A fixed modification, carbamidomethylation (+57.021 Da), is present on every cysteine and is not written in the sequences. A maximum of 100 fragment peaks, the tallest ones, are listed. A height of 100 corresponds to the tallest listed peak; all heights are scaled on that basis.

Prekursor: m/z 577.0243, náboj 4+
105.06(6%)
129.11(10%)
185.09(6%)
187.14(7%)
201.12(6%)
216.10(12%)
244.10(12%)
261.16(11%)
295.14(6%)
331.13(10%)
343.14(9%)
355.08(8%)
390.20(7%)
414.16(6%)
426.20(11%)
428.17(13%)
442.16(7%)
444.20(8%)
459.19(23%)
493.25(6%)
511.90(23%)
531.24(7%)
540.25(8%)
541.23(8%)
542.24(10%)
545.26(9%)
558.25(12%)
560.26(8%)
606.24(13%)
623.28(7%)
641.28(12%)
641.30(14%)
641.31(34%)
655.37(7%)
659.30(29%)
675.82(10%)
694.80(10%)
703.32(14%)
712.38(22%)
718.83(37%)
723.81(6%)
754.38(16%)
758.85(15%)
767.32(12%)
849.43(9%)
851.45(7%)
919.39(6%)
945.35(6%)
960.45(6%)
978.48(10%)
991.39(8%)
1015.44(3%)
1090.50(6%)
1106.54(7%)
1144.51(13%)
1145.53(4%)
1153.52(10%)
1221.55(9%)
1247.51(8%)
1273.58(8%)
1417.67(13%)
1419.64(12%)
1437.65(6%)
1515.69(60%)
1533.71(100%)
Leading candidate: SQDQVTIPSQDQEHGHKENK
Reliability: very high, 99%
PTMs: none
Precursor error: -2.2 ppm
Share of listed intensity explained: 57%
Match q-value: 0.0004
Source protein: Semenogelin-2 (SEMG2, P0C7A5)
Position in protein: 445-464
Organism: Pongo pygmaeus
Stretches of unproven order: S1-Q2, S9-Q10, G15-K17, N19-K20
Assignments:
  261.16 y2
  390.20 y3
  712.38 y6
  849.43 y7
  978.48 y8
  1106.54 y9
  1221.55 y10
  718.83 y12^2
  1533.71 y13
  511.90 y13^3
  216.10 b2
  331.13 b3
  459.19 b4
  558.25 b5
  659.30 b6
  545.26 y9-17^2
  1419.64 y12-17
  1515.69 y13-18
  758.85 y13-17^2
  442.16 b4-17
  540.25 b5-18
  541.23 b5-17
  641.30 b6-18
  754.38 b7-18
  185.09 int. PS
  201.12 int. VT

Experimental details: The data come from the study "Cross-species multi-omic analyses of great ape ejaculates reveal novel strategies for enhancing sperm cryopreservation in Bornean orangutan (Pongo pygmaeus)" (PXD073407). The study covers Pan troglodytes and Pongo pygmaeus. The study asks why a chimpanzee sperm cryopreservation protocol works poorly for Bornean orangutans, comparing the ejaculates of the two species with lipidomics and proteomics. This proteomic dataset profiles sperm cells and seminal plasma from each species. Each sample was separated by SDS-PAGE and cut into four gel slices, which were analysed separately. Recorded for this sample: material: seminal plasma. Digestion protease: trypsin. Acquired on Orbitrap Fusion.